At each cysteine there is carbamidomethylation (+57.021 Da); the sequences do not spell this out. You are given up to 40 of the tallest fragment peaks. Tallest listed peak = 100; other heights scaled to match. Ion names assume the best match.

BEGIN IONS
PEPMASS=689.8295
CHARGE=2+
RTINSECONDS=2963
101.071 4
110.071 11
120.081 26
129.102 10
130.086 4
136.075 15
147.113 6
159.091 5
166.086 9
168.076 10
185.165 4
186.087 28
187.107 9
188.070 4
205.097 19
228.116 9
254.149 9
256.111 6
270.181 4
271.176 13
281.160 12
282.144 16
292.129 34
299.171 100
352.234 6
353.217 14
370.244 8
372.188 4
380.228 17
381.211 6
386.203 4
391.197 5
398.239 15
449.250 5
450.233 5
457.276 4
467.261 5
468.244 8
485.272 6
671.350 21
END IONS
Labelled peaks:
| m/z | ion |
|---|---|
| 147.113 | y1+ |
| 129.102 | y1-H2O+ |
| 130.086 | y1-NH3+ |
| 386.203 | y8-NH3++ |
| 256.111 | b2-H2O+ |
| 120.081 | immonium F |
Assignment: CLMEGAGD(-18.01)VAFVK - very weak / CLME(-18.01)GAGDVAFVK - very weak

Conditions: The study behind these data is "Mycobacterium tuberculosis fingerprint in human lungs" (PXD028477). Species listed for the study: Homo sapiens and Mycobacterium tuberculosis H37Rv. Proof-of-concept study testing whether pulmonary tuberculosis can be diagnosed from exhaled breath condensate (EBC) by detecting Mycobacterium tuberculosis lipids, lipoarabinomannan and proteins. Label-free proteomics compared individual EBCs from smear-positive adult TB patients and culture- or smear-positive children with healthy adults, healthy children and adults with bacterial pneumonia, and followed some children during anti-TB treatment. Recorded for this sample: material: exhaled breath condensate; extract: total protein, trypsin digest. The digestion used trypsin. Which instrument? Q Exactive HF-X.